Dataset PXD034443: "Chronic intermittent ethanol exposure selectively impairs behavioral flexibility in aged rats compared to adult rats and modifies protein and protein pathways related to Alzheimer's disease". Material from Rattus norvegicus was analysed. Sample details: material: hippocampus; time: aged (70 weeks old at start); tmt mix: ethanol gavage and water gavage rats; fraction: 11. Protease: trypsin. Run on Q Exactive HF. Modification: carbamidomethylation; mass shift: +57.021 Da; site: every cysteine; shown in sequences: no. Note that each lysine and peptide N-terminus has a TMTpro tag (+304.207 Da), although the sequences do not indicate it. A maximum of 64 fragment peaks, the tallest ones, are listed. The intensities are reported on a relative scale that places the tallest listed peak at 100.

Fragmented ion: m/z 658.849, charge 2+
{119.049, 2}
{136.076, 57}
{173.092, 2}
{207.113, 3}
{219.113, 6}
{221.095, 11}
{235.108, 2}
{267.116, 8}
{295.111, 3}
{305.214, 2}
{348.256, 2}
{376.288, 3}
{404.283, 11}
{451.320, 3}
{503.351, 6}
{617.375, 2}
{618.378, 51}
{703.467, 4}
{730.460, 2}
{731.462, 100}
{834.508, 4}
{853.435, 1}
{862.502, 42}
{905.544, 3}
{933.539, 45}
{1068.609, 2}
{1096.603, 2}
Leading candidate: VVDLMAYMA
Match probability: 99%
PTMs: only the fixed ones
Elemental formula: C53[13C]7H98N10[15N]2O16S2
Theoretical neutral mass: 1315.6841 Da
Intensity explained: 95%
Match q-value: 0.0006
Neutral mass: 1315.683 Da
Peptide ends: one end was not made by the enzyme
Marked peaks:
imm(Y) 136.08
int(AY-CO) 207.11
y(2) 221.10
int(AY) 235.11
int(YM-CO) 267.12
int(YM) 295.11
tag ion 305.21
a(1) 376.29
b(1) 404.28
b(2) 503.35
b(3) 618.38
a(4) 703.47
b(4) 731.46
a(5) 834.51
b(5) 862.50
a(6) 905.54
b(6) 933.54
a(7) 1068.61
b(7) 1096.60